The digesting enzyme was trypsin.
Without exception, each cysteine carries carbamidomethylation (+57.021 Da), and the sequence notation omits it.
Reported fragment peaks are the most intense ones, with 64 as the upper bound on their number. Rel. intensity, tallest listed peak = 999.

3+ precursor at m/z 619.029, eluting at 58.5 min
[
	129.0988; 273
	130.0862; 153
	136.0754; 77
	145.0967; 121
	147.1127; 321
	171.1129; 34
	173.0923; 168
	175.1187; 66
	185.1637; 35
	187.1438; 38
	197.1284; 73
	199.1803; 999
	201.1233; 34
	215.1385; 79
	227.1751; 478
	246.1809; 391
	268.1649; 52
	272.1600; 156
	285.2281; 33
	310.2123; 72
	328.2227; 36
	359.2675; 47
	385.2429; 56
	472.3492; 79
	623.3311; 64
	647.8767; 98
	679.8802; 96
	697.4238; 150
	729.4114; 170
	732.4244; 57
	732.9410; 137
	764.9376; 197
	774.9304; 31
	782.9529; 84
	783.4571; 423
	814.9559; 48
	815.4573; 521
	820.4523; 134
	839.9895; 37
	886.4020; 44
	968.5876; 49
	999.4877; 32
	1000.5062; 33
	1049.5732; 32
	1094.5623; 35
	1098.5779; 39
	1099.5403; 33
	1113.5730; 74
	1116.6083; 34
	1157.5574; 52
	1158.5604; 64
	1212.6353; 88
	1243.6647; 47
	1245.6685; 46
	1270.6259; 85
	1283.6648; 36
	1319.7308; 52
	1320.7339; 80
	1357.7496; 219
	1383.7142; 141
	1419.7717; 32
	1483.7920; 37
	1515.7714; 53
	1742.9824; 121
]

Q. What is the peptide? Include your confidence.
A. ILTAVLEM(+15.99)PRQDLIVK - almost certain, 99%

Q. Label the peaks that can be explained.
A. 147.1127 is y1 | 246.1809 is y2 | 359.2675 is y3 | 472.3492 is y4 | 968.5876 is y8 | 1357.7496 is y11 | 814.9559 is y14^2 | 227.1751 is b2 | 328.2227 is b3 | 130.0862 is y1-NH3 | 697.4238 is y6-H2O | 782.9529 is y14-CH4SO^2 | 310.2123 is b3-H2O | 1319.7308 is b12-CH4SO | 199.1803 is a2 | 145.0967 is internal TA-CO | 171.1129 is internal AV | 173.0923 is internal TA | 187.1438 is internal LT-CO | 197.1284 is internal LT-H2O | 215.1385 is internal LT | 272.1600 is internal TAV | 385.2429 is internal LTAV | 1320.7339 is b12-CH4SO iso1

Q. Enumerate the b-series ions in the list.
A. b2 and b3.

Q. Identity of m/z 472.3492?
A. m/z 472.3492 is due to y4, that is, the last 4 residues (LIVK), charge 1+.